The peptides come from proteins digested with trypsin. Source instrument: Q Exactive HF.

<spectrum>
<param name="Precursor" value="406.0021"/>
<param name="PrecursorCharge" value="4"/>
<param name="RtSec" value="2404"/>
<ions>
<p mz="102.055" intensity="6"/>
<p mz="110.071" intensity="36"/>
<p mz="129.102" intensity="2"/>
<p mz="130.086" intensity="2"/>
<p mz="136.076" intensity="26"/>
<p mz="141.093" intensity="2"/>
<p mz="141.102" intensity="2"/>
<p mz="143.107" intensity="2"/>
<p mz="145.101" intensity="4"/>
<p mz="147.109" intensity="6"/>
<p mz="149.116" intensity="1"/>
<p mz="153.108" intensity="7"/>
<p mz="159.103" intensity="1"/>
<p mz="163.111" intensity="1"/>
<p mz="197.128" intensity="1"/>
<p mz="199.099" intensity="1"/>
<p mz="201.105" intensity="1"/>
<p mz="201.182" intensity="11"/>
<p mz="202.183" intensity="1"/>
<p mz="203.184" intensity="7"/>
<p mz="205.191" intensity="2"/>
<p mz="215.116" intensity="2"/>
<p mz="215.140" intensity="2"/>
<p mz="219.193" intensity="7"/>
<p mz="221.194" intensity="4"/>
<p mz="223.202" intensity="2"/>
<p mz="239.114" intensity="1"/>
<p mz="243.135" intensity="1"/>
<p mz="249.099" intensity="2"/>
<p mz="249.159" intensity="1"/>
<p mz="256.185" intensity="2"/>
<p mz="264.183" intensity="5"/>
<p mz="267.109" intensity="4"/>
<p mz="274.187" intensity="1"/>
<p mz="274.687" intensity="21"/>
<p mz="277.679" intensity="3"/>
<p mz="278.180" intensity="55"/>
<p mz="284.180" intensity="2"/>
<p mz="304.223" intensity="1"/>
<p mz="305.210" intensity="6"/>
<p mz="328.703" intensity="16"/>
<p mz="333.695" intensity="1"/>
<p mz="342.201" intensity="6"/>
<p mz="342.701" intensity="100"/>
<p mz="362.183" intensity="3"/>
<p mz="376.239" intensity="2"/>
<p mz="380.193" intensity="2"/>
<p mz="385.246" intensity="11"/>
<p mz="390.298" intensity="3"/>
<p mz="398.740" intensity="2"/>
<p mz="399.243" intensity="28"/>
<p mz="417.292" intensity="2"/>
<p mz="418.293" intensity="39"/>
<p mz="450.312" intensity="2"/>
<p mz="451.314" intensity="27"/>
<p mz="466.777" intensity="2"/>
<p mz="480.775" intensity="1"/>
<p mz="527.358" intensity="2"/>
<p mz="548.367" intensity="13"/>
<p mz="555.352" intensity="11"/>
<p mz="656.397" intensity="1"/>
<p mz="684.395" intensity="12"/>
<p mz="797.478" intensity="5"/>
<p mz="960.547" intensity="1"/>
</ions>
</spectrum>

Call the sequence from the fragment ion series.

Given a precursor m/z of 406.0021 and a charge of 4+, the neutral mass equals 1619.979 Da.

b ions read from the N-terminal end; the starting point is a proton (1.007):
b1 418.293: +417.286 = L/I with the terminal +304.21
b2 555.352: +137.059 = H
b3 684.395: +129.043 = E
b4 797.478: +113.083 = L/I
b5 960.547: +163.069 = Y
Mass difference, last b ion to MH+ minus H2O: 642.43 = a stretch of undetermined residues

Result: [iTRAQ8plex]-LHELY[642.43], incomplete where a mass is shown. I and L are not distinguished.

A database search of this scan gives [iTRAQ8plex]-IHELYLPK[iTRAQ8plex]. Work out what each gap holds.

Gap 642.43 -> LPK[iTRAQ8plex] (642.437)
Whole peptide: calculated 1619.986 Da, measured 1619.979.

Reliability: almost certain
Annotated peaks: 102.055 (imm. E), 110.071 (imm. H), 136.076 (imm. Y), 215.140 (int EL-28), 239.114 (int HE-28), 243.135 (int EL), 267.109 (int HE), 274.687 (y2(2+)), 278.180 (b2(2+)), 305.210 (intact tag), 333.695 (b3-18(2+)), 342.701 (b3(2+)), 362.183 (int HEL-18), 380.193 (int HEL), 390.298 (a1), 399.243 (b4(2+)), 418.293 (b1), 451.314 (y1), 480.775 (b5(2+)), 527.358 (a2), 548.367 (y2), 555.352 (b2), 656.397 (a3), 684.395 (b3), 797.478 (b4), 960.547 (b5)